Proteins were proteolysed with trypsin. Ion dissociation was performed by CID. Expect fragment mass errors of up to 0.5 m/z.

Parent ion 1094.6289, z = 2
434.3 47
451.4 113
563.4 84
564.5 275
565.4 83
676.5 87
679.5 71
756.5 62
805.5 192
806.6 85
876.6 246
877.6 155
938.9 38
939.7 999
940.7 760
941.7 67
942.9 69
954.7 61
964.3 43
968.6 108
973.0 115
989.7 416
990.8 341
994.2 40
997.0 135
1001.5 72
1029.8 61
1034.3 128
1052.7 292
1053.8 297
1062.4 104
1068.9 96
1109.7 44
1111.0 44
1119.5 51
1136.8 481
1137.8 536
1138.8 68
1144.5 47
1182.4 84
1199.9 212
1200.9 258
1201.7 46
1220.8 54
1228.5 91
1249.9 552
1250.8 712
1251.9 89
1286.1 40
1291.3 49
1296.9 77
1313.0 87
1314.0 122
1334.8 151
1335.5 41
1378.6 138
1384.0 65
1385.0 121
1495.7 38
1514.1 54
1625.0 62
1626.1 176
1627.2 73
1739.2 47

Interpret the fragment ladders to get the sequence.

The 2+ precursor ion, m/z 1094.6289, has neutral mass 2187.243 Da.

y series, read from the C-terminus, starting from water plus a proton (19.018):
y1 451.4: +432.4 = K(+304.21)
y2 564.5: +113.1 = L/I
y3 679.5: +115.0 = D
y5 939.7: +260.2 = a gap that fits E + M, or F + L/I, or L/I + M(+15.99), or P + Y (order open)
y6 1052.7: +113.0 = L/I
y7 1199.9: +147.2 = F
y8 1313.0: +113.1 = L/I
y9 1384.0: +71.0 = A
y11 1626.1: +242.1 = a gap that fits E + L/I, or N + Q (order open)
Taking the last y ion from MH+ leaves 562.2 = tentatively E + E, after taking off the terminal +304.21

Starting from a proton (1.007), the b series reads from the N-terminus:
b1 434.3: +433.3 = E with the terminal +304.21
b2 563.4: +129.1 = E
b3 676.5: +113.1 = L/I
b4 805.5: +129.0 = E
b5 876.6: +71.1 = A
b6 989.7: +113.1 = L/I
b7 1136.8: +147.1 = F
b8 1249.9: +113.1 = L/I
b? 1625.0: +375.1 = an unassigned stretch
Taking water and the last b ion from MH+ leaves 545.2 = a gap that fits K(+304.21) + L/I (order open)

Sequence with mass gaps: (tmtpro)-EELEALFL[260.2]DLK(tmtpro). L stands for leucine or isoleucine, which have the same mass.

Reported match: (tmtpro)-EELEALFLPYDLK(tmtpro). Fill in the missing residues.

260.2 = PY (calculated 260.116)
Total: 2187.232 Da calculated, 2187.243 Da from the precursor.

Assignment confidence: almost certain, 99%
Peak assignments: 434.3 b1, 451.4 y1, 563.4 b2, 564.5 y2, 565.4 y2 M+1, 676.5 b3, 679.5 y3, 805.5 b4, 806.6 b4 M+1, 876.6 b5, 877.6 b5 M+1, 939.7 y5, 940.7 y5 M+1, 989.7 b6, 1052.7 y6, 1136.8 b7, 1199.9 y7, 1249.9 b8, 1313.0 y8, 1384.0 y9, 1625.0 b11, 1626.1 y11, 1627.2 y11 M+1